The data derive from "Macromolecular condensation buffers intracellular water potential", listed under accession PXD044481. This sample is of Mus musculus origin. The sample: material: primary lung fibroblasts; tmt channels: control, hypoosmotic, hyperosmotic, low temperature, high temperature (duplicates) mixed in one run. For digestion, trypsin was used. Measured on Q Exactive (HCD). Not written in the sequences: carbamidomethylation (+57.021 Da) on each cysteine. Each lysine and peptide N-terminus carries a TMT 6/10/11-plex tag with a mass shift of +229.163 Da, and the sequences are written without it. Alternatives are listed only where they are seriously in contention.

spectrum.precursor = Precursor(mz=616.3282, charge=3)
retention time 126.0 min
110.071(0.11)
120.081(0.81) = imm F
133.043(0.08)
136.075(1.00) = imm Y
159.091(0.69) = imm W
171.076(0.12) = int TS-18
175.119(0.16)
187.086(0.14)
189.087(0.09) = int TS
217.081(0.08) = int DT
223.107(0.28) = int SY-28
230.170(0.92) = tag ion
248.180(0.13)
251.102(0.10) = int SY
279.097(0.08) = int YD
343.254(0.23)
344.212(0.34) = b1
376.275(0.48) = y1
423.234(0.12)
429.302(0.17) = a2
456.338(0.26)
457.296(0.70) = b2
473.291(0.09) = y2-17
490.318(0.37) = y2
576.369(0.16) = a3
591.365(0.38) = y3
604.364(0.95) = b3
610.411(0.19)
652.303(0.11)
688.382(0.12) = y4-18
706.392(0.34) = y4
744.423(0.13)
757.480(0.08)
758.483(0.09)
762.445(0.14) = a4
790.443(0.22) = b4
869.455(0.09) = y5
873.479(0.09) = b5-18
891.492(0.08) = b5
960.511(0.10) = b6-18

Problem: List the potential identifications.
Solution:
* NLFWTSYDTNK (0.99)
Likely also present: IIPGFM[+15.9949]CQGGDFTR/3 at m/z 615.31, with y1 175.119, y3 423.234, b2 456.338, b4 610.411, y6 652.303, b5 757.480